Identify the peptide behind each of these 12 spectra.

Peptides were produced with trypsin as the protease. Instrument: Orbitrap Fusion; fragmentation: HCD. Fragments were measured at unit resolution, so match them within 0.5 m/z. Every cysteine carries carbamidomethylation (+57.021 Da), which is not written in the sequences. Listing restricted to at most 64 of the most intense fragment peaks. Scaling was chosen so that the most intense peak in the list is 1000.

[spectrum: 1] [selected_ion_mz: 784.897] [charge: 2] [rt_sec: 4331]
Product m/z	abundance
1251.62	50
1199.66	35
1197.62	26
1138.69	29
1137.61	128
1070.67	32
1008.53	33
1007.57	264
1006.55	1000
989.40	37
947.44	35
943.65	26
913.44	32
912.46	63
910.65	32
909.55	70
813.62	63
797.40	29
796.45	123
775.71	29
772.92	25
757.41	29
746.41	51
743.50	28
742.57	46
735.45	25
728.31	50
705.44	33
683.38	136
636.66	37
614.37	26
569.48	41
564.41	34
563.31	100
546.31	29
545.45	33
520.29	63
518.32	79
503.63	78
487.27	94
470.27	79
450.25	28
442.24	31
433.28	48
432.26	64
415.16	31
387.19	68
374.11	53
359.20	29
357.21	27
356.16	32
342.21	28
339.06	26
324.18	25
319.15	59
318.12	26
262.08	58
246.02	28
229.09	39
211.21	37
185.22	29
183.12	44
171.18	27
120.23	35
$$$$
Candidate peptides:
1) LGFNMPILYSGNSR 0.99
Chemical formula: C70H109N19O20S | Monoisotopic mass: 1567.7817 Da | Bond coverage: 10 of 13
Peak labels:
ion	m/z
imm F	120.23
b2	171.18
y2	262.08
b3	318.12
y3-NH3	359.20
b4	432.26
y4	433.28
y5	520.29
b5	563.31
b5 13C	564.41
y6	683.38
y7	796.45
y7 13C	797.40
y8	909.55
y8 13C	910.65
y9	1006.55
y9 13C	1007.57
y10	1137.61
y10 13C	1138.69
y11	1251.62

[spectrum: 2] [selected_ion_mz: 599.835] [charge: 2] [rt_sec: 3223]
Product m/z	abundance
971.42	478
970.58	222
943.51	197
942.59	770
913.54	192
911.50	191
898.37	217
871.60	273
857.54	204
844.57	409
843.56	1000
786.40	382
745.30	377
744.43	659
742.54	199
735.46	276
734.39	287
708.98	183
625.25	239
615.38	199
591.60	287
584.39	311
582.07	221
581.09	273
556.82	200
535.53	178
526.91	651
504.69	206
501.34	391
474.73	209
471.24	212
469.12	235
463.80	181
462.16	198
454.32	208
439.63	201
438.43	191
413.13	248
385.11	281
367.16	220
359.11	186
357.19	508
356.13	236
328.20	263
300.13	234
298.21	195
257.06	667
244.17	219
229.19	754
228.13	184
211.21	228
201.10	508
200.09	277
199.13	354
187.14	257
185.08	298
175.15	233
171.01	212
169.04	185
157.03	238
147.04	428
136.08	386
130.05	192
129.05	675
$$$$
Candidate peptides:
1) GAQVVCINPLK 0.99
Chemical formula: C52H91N15O15S | Monoisotopic mass: 1197.6540 Da | Bond coverage: 8 of 10
Peak labels:
ion	m/z
b2	129.05
y1	147.04
a3	229.19
b3	257.06
a4	328.20
b4	356.13
y3	357.19
y4-NH3	454.32
y4	471.24
y5	584.39
b6	615.38
y6	744.43
y6 13C	745.30
y7	843.56
y7 13C	844.57
y8	942.59
y8 13C	943.51

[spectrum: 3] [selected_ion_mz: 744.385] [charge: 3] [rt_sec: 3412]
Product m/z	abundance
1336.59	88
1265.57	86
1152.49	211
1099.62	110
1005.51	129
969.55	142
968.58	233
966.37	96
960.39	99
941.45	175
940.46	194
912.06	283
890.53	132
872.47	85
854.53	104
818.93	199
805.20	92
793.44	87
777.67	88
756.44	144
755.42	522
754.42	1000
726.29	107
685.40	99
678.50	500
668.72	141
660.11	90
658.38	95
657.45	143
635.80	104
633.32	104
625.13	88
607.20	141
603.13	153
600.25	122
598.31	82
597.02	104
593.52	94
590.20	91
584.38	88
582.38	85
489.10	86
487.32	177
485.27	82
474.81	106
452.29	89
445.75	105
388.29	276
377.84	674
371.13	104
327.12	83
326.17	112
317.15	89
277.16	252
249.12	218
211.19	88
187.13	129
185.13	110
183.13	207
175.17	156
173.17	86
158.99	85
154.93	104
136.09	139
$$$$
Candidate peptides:
1) YLLTNTGNANAGTGEPGLVAAAR 0.90
Chemical formula: C95H155N29O33 | Monoisotopic mass: 2230.1342 Da | Bond coverage: 8 of 22
Peak labels:
ion	m/z
imm Y	136.09
y1	175.17
a2	249.12
b2	277.16
y3	317.15
y8^2	377.84
y4	388.29
y5	487.32
y6-H2O	582.38
y7	657.45
y8	754.42
y8 13C	755.42
y10	940.46

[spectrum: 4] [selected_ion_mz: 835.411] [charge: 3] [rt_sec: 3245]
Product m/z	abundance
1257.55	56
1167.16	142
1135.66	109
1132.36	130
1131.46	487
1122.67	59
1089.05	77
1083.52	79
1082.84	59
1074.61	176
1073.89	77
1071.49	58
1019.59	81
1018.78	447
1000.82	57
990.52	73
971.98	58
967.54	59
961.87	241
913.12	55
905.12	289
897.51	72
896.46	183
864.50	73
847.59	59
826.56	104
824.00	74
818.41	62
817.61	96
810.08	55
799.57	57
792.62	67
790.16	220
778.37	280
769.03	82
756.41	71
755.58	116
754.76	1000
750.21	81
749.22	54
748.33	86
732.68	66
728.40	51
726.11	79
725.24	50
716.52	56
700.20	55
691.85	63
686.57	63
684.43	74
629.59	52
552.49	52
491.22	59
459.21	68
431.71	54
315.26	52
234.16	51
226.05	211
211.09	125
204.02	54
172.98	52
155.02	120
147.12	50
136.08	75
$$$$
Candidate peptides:
1) ATAPQNLDDERVGGINQAYAWSK 0.99
Chemical formula: C108H166N32O37 | Monoisotopic mass: 2503.2092 Da | Bond coverage: 14 of 22
Peak labels:
ion	m/z
imm Y	136.08
y1	147.12
b2-H2O	155.02
b2	172.98
y3^2	211.09
b3-H2O	226.05
y2	234.16
y4	491.22
b13^2	684.43
y20^3	754.76
y21^3	778.37
y14^2	790.16
b16-H2O^2	817.61
b16^2	826.56
y15^2	847.59
y16^2	905.12
y17^2	961.87
y8	967.54
y18^2	1018.78
y20^2	1131.46

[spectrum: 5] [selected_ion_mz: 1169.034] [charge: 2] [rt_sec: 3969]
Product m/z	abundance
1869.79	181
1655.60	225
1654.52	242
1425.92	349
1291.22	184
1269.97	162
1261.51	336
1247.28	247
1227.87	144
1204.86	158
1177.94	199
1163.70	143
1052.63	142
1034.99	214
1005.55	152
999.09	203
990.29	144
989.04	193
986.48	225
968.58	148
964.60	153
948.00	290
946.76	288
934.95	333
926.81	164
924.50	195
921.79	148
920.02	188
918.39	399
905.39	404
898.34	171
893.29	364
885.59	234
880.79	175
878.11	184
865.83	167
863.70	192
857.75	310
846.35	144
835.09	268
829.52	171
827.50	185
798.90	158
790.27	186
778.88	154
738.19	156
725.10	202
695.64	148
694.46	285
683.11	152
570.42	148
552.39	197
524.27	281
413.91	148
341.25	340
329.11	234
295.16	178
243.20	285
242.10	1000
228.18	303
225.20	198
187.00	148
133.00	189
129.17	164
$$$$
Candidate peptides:
1) LQVQTLDDYCDEYGITEFK 0.99
Chemical formula: C103H153N23O37S | Monoisotopic mass: 2336.0518 Da | Bond coverage: 9 of 18
Peak labels:
ion	m/z
y1-H2O	129.17
b2-NH3	225.20
b2	242.10
b3	341.25
y4	524.27
b5-H2O	552.39
b5	570.42
y6	694.46
y6 13C	695.64
y15^2	934.95
y8	986.48
y16^2	999.09
y10	1261.51
y13	1654.52
y13 13C	1655.60

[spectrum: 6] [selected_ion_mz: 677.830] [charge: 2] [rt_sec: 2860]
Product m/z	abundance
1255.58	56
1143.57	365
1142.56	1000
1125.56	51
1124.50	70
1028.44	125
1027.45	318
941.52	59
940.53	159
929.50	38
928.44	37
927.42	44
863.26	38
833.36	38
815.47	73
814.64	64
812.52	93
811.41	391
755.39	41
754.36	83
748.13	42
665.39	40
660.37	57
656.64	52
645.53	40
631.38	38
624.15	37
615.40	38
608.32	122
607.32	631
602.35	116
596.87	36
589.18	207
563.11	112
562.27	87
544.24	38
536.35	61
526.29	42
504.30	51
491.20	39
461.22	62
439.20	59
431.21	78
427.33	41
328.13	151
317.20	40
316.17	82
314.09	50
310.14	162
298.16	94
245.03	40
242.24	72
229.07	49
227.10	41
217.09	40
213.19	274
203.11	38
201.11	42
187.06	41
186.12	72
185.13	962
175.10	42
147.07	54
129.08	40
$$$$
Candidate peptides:
1) VIDSEGFPAEYK 0.99
Chemical formula: C62H91N13O21 | Monoisotopic mass: 1353.6452 Da | Bond coverage: 9 of 11
Peak labels:
ion	m/z
y1-H2O	129.08
y1	147.07
a2	185.13
b2	213.19
y2 or b3-H2O	310.14
b3	328.13
y3	439.20
b5-H2O	526.29
b5	544.24
y5	607.32
y5 13C	608.32
y6	754.36
y6 13C	755.39
y7	811.41
y7 13C	812.52
y8	940.53
y8 13C	941.52
y9	1027.45
y9 13C	1028.44
y10-H2O	1124.50
y10	1142.56
y10 13C	1143.57
y11	1255.58

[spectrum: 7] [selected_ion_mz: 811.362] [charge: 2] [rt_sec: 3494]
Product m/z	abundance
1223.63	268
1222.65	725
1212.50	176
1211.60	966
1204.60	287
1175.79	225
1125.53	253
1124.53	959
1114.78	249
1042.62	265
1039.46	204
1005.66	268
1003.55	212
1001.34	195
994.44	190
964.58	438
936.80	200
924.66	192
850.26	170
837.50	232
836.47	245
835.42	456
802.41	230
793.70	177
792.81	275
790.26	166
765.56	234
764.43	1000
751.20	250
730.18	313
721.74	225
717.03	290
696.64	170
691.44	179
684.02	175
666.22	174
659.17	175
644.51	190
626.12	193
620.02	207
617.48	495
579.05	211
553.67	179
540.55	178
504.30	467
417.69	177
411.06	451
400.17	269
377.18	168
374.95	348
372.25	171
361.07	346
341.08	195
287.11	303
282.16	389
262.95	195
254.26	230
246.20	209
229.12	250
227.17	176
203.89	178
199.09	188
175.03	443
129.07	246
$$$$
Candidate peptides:
1) [Gln->pyro-Glu]-QAVESCEAFLEAER 0.99
Chemical formula: C68H104N18O26S | Monoisotopic mass: 1620.7090 Da | Bond coverage: 10 of 13
Peak labels:
ion	m/z
y1	175.03
a3	254.26
b3	282.16
y3	374.95
b4	411.06
y4	504.30
y5	617.48
y6	764.43
y6 13C	765.56
precursor-H2O^2	802.41
y7	835.42
y7 13C	836.47
y8	964.58
y9	1124.53
y9 13C	1125.53
y10	1211.60
y10 13C	1212.50

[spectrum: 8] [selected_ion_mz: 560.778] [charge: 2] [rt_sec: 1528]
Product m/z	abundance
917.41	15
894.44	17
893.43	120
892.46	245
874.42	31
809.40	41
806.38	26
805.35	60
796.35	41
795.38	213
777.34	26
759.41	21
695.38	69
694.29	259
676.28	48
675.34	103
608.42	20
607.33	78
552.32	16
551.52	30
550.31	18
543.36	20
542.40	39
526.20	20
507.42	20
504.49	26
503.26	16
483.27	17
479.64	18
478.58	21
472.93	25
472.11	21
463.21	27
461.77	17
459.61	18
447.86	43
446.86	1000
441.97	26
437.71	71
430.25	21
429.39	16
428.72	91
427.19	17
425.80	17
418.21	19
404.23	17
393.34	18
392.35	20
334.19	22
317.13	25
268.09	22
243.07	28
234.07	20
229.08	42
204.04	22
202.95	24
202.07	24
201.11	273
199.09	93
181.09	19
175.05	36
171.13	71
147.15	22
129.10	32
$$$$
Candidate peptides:
1) DLPTSGSASASK 0.99
Chemical formula: C45H77N13O20 | Monoisotopic mass: 1119.5408 Da | Bond coverage: 7 of 11
Peak labels:
ion	m/z
y1-H2O	129.10
y1	147.15
a2	201.11
b2	229.08
y2	234.07
y10^2	446.86
y5	463.21
y7	607.33
y7 13C	608.42
y8	694.29
y8 13C	695.38
y9-H2O	777.34
y9	795.38
y9 13C	796.35
y10-H2O	874.42
y10	892.46
y10 13C	893.43

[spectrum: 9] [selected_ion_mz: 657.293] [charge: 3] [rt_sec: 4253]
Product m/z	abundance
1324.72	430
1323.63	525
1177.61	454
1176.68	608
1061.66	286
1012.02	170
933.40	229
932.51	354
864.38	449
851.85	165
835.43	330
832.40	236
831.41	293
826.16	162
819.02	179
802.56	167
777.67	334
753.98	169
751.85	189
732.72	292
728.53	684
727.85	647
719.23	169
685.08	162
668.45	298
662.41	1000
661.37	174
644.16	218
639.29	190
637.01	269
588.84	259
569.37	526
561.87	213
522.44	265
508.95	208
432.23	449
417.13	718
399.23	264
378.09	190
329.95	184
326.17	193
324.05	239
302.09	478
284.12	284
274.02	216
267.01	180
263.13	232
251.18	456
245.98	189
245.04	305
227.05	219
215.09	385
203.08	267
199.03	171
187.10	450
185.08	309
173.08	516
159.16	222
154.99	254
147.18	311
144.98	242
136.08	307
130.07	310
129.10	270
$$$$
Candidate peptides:
1) DGEDVMFDETYVHWVK 0.99
Chemical formula: C89H124N20O29S | Monoisotopic mass: 1968.8564 Da | Bond coverage: 13 of 15
Peak labels:
ion	m/z
y1-H2O	129.10
y1-NH3	130.07
imm Y	136.08
a2	144.98
y1	147.18
b2-H2O	154.99
imm W	159.16
b2	173.08
a3	274.02
b3-H2O	284.12
b3	302.09
b4	417.13
y3	432.23
y8-H2O^2	522.44
y4	569.37
y9^2	588.84
y10^2	662.41
y5	668.45
y11^2	727.85
y12^2	777.67
y6	831.41
y7	932.51
y7 13C	933.40
y8	1061.66
y9	1176.68
y9 13C	1177.61
y10	1323.63
y10 13C	1324.72

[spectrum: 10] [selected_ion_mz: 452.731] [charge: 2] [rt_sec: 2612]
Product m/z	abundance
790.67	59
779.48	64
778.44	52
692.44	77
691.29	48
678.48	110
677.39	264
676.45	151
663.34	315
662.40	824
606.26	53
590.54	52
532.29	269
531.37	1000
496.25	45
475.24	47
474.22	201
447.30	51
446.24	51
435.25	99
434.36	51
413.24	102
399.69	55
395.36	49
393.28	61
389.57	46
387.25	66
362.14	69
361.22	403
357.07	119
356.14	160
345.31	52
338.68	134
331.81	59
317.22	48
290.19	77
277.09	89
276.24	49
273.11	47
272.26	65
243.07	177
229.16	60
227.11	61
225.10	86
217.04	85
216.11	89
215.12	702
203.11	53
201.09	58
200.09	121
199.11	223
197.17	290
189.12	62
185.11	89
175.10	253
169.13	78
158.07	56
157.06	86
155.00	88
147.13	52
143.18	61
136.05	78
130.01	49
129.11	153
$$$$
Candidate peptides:
1) EIMGLADR 0.99
Chemical formula: C37H65N11O13S | Monoisotopic mass: 903.4484 Da | Bond coverage: 6 of 7
Peak labels:
ion	m/z
y1-H2O	157.06
y1	175.10
a2	215.12
b2-H2O	225.10
b2	243.07
y2	290.19
b3-H2O	356.14
y3	361.22
y3 13C	362.14
b4-H2O	413.24
y4	474.22
y4 13C	475.24
y5	531.37
y5 13C	532.29
y6	662.40
y6 13C	663.34

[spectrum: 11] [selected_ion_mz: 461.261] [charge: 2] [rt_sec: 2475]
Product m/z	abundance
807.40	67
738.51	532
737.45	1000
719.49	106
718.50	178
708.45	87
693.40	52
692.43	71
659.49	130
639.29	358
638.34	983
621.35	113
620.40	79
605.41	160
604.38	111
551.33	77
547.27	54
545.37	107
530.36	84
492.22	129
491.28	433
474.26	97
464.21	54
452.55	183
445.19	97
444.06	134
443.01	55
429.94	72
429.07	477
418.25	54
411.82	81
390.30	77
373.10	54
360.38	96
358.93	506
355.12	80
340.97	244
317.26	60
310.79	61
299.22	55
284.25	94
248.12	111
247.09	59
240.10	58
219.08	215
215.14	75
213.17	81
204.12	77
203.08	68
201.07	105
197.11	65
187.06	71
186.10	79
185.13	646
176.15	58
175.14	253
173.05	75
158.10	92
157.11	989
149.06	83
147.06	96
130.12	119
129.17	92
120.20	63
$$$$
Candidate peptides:
1) AIVFTNTR 0.98
Chemical formula: C41H68N12O12 | Monoisotopic mass: 920.5080 Da | Bond coverage: 5 of 7
Peak labels:
ion	m/z
imm F	120.20
a2	157.11
y1	175.14
b2	185.13
b3	284.25
y3	390.30
precursor-H2O^2	452.55
y4-NH3	474.26
y4	491.28
y4 13C	492.22
y5-H2O	620.40
y5-NH3	621.35
y5	638.34
y5 13C	639.29
y6	737.45
y6 13C	738.51

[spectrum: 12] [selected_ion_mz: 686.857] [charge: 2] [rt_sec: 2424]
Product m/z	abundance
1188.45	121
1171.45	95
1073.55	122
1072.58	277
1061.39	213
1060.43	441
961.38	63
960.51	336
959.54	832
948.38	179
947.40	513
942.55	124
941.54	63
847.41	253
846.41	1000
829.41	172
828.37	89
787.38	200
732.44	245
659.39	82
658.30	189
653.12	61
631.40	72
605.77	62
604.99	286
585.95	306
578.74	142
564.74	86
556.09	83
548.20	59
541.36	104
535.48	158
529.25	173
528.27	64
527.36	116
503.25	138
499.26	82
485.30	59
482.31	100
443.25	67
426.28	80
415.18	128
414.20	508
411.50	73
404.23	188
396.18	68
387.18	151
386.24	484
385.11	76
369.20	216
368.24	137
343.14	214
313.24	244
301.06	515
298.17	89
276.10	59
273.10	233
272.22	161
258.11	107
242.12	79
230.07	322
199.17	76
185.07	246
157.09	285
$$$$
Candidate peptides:
1) GGDALINTQVQEK 0.99
Chemical formula: C57H97N17O22 | Monoisotopic mass: 1371.6994 Da | Bond coverage: 10 of 12
Peak labels:
ion	m/z
b3	230.07
y2-H2O	258.11
a4	273.10
y2	276.10
b4	301.06
a5 or y3-H2O	386.24
b5-H2O	396.18
y3	404.23
b5	414.20
b5 13C	415.18
y4-H2O	485.30
a6	499.26
y4	503.25
b6	527.36
y5	631.40
y12^2	658.30
y6	732.44
y7-H2O	828.37
y7-NH3	829.41
y7	846.41
y7 13C	847.41
y8	959.54
y8 13C	960.51
y9	1072.58
y9 13C	1073.55